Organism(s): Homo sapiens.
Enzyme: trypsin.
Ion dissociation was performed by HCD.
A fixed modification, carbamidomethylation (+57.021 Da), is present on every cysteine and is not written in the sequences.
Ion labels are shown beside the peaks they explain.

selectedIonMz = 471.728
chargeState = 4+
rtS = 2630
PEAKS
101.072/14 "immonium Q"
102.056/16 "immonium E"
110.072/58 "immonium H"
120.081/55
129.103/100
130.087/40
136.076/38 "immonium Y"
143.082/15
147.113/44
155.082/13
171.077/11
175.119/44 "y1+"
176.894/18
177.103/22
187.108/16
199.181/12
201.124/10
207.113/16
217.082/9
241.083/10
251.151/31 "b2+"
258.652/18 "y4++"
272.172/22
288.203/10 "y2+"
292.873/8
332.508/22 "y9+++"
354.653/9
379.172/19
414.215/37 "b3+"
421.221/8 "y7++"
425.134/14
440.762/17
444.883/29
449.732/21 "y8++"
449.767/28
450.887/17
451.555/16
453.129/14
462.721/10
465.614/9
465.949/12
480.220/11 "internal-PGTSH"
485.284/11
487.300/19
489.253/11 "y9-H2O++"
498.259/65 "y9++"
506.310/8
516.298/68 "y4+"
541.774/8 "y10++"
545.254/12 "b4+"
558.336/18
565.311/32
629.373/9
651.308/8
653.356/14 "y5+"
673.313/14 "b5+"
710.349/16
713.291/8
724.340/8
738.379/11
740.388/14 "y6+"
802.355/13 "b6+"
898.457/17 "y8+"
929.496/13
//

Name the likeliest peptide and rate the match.
LHYMQESPGTSHPMLR [almost certain]